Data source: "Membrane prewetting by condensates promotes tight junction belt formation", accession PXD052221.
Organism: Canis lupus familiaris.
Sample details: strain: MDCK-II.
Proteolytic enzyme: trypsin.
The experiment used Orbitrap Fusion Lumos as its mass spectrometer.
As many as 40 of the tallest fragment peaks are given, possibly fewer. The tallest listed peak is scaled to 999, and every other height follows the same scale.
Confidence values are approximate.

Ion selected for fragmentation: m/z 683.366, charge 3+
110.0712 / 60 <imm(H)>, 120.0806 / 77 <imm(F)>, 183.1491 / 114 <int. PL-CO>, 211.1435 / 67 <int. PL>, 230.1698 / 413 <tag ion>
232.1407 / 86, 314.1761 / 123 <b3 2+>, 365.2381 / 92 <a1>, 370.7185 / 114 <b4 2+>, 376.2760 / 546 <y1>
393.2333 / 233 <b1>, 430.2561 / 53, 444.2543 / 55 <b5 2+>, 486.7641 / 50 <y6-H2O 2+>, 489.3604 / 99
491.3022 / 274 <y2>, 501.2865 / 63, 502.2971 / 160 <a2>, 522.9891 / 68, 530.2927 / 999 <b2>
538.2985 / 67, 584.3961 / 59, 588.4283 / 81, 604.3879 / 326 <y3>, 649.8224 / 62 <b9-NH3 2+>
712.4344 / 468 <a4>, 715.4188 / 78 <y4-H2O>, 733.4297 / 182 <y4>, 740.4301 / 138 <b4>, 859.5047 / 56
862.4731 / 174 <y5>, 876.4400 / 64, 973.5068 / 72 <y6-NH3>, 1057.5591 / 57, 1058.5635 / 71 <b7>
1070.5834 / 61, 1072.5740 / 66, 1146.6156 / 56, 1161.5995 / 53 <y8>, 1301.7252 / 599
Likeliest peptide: (tmt)-YHPLFGNQEELDK(tmt)
ID confidence: 99%
PTMs: a TMT 6/10/11-plex tag on the N-terminus and a TMT 6/10/11-plex tag on K13; Theoretical neutral mass: 2047.0780 Da; Explained intensity: 77%; Bonds covered: 11 of 12; Neutral mass: 2047.076 Da